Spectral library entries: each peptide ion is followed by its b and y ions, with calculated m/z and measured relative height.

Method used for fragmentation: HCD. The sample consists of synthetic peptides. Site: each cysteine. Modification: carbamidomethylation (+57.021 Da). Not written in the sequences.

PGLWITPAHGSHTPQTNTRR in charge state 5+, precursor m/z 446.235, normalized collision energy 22
	155.081(38) = b_2
	175.119(15) = y_1
	268.166(43) = b_3
	291.495(28) = y_7(3+)
	325.177(19) = y_8(3+)
	388.212(15) = y_6(2+)
	418.881(33) = y_11(3+)
	418.884(33) = b_12(3+)
	436.738(205) = y_7(2+)
	452.567(33) = b_13(3+)
	454.245(132) = b_4
	464.568(204) = y_12(3+)
	487.262(36) = y_8(2+)
	487.266(36) = b_9(2+)
	488.247(76) = y_13(3+)
	520.598(1000) = y_14(3+)
	554.280(248) = y_15(3+)
	567.329(219) = b_5
	591.975(45) = y_16(3+)
	599.301(13) = b_17(3+)
	599.308(13) = y_10(2+)
	627.819(76) = y_11(2+)
	627.823(76) = b_12(2+)
	654.001(23) = y_17(3+)
	668.377(24) = b_6
	696.348(36) = y_12(2+)
	731.867(12) = y_13(2+)

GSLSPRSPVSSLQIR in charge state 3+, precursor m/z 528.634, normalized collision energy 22
	145.061(74) = b_2
	175.119(13) = y_1
	208.634(3) = y_3(2+)
	258.145(75) = b_3
	265.176(15) = y_4(2+)
	288.203(27) = y_2
	308.692(29) = y_5(2+)
	345.177(208) = b_4
	352.208(98) = y_6(2+)
	391.711(42) = b_8(2+)
	416.262(104) = y_3
	441.246(124) = b_9(2+)
	450.269(18) = y_8(2+)
	484.762(41) = b_10(2+)
	528.278(95) = b_11(2+)
	529.346(53) = y_4
	571.836(14) = y_10(2+)
	584.820(12) = b_12(2+)
	598.331(5) = b_6
	616.378(89) = y_5
	620.362(1000) = y_11(2+)
	648.849(12) = b_13(2+)
	663.878(935) = y_12(2+)
	685.363(14) = b_7
	703.410(311) = y_6
	720.420(268) = y_13(2+)
	802.478(10) = y_7
	881.484(49) = b_9
	899.531(2) = y_8
	968.516(12) = b_10
	986.563(1) = y_9
	1055.548(9) = b_11
	1168.632(2) = b_12

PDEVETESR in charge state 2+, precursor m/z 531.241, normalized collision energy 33
	175.119(58) = y_1
	213.087(567) = b_2
	262.151(255) = y_2
	342.130(611) = b_3
	391.194(58) = y_3
	441.198(210) = b_4
	492.241(316) = y_4
	570.241(66) = b_5
	621.284(805) = y_5
	720.352(495) = y_6
	849.395(614) = y_7
	964.422(1000) = y_8

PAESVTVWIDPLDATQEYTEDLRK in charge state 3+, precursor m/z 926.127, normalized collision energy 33
	147.113(106) = y_1
	169.097(590) = b_2
	298.140(1000) = b_3
	303.214(83) = y_2
	385.172(517) = b_4
	416.298(617) = y_3
	484.240(257) = b_5
	531.325(181) = y_4
	585.288(282) = b_6
	591.293(61) = y_9(2+)
	660.367(156) = y_5
	677.336(78) = y_11(2+)
	684.356(276) = b_7
	761.415(351) = y_6
	839.918(648) = y_14(2+)
	870.436(149) = b_8
	897.431(199) = y_15(2+)
	924.479(458) = y_7
	953.973(87) = y_16(2+)
	983.520(73) = b_9
	1047.013(127) = y_17(2+)
	1053.521(360) = y_8
	1098.547(103) = b_10
	1181.580(291) = y_9
	1282.627(291) = y_10
	1353.664(211) = y_11
	1468.691(235) = y_12
	1678.828(294) = y_14

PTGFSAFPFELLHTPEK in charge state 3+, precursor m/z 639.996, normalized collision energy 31
	147.113(210) = y_1
	199.108(352) = b_2
	256.129(149) = b_3
	362.703(50) = y_6(2+)
	373.208(509) = y_3
	403.198(270) = b_4
	419.245(36) = y_7(2+)
	474.256(346) = y_4
	483.766(28) = y_8(2+)
	490.230(88) = b_5
	561.267(319) = b_6
	605.827(1000) = y_10(2+)
	611.315(414) = y_5
	679.361(273) = y_11(2+)
	708.335(529) = b_7
	714.880(90) = y_12(2+)
	722.867(43) = b_13(2+)
	724.399(303) = y_6
	758.396(226) = y_13(2+)
	773.390(48) = b_14(2+)
	831.930(56) = y_14(2+)
	837.483(285) = y_7
	860.441(248) = y_15(2+)
	910.965(221) = y_16(2+)
	966.525(293) = y_8
	1081.499(137) = b_10
	1113.594(194) = y_9
	1194.583(71) = b_11
	1210.647(949) = y_10
	1357.715(132) = y_11

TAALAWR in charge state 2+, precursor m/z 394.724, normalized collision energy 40
	173.092(687) = b_2
	175.119(1000) = y_1
	244.129(109) = b_3
	361.198(66) = y_2
	432.235(369) = y_3
	545.319(312) = y_4
	614.330(45) = b_6
	616.357(599) = y_5
	687.394(115) = y_6

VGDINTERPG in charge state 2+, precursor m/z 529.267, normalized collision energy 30
	157.097(152) = b_2
	173.092(137) = y_2
	272.124(708) = b_3
	329.193(116) = y_3
	337.167(7) = y_6(2+)
	385.208(82) = b_4
	393.709(24) = y_7(2+)
	443.225(27) = b_8(2+)
	451.222(6) = y_8(2+)
	458.236(202) = y_4
	479.733(9) = y_9(2+)
	499.251(26) = b_5
	559.283(370) = y_5
	600.299(9) = b_6
	673.326(1000) = y_6
	729.341(14) = b_7
	786.410(237) = y_7
	885.442(70) = b_8
	901.437(203) = y_8
	958.459(439) = y_9